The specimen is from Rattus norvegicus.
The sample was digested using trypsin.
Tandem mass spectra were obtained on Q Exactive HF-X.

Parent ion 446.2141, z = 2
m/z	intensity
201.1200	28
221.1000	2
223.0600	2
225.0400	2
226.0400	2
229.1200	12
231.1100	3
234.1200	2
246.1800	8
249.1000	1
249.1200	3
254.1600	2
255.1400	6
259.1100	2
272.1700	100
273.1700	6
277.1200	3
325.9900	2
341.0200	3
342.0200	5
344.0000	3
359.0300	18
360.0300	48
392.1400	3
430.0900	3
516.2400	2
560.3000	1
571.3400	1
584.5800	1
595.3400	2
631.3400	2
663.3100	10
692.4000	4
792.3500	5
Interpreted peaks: {"y2 +PR": 272.1700, "y4 +ED": 516.2400, "y5 +F": 663.3100, "y6 +E": 792.3500, "b2 +VE": 229.1200, "y2-18": 254.1600, "a2": 201.1200, "internal EF": 277.1200}
Ranking:
  VEFEDPR (0.95)
Mods: none; Formula: C39H58N10O14; Monoisotopic mass: 890.4134 Da; Mass error: +0.3 ppm; Bonds covered: 4 of 6; Cleavage: one end was not made by the enzyme; Order taken from the database: E4-D5, P6-R7